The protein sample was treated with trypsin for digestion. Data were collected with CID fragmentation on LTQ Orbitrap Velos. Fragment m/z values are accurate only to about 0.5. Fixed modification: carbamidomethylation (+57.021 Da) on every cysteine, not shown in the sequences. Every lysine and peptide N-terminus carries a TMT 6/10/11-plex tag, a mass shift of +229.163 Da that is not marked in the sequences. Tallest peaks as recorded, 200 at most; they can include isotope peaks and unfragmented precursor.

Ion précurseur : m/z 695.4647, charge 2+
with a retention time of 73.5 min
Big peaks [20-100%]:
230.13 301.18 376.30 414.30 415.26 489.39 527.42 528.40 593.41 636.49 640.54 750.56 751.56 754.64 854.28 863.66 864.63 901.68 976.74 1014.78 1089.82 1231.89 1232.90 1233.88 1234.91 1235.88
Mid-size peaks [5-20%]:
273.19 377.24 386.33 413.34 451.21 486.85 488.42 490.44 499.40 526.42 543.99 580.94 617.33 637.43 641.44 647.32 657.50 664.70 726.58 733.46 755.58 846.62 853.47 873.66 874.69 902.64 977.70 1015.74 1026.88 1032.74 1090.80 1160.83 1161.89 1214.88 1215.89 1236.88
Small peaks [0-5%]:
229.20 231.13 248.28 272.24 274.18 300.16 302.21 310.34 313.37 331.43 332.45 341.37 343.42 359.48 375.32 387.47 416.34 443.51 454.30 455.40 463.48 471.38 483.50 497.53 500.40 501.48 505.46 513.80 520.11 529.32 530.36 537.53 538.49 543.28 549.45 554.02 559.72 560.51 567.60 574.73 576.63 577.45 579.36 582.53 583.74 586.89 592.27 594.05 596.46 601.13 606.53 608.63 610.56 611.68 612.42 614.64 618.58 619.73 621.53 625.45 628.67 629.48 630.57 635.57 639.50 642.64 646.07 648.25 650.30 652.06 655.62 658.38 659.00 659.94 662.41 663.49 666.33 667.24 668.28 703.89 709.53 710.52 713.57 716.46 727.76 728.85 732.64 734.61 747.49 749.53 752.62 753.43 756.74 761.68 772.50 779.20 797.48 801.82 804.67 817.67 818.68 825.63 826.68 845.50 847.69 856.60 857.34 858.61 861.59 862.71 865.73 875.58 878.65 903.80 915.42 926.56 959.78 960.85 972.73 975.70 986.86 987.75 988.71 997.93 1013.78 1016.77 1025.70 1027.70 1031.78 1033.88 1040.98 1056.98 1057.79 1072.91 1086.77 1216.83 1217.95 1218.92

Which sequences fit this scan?
ALILNFLK
Posterior probability: 99%

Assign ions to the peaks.
376.30  y1
489.39  y2
636.49  y3
750.56  y4
863.66  y5
976.74  y6
1089.82  y7
301.18  b1
414.30  b2
527.42  b3
640.54  b4
754.64  b5
901.68  b6
1014.78  b7
471.38  y2-H2O
733.46  y4-NH3
846.62  y5-NH3
273.19  a1
386.33  a2
499.40  a3
377.24  y1+i
415.26  b2+i
490.44  y2+i
528.40  b3+i
637.43  y3+i
641.44  b4+i
734.61  y4-NH3+i
751.56  y4+i
755.58  b5+i
847.69  y5-NH3+i
864.63  y5+i
902.64  b6+i
977.70  y6+i
1015.74  b7+i
1090.80  y7+i

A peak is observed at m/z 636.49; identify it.
The peak at m/z 636.49 belongs to y3, i.e. the last 3 residues (FLK), charge 1+.

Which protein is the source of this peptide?
Uncharacterized protein (PECAL_6P00670, A0A8J2SXK3), residues 203 to 210; it is shared, with other genes numbering 1.

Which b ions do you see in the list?
b1, b2, b3, b4, b5, b6 and b7.

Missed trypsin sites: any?
No.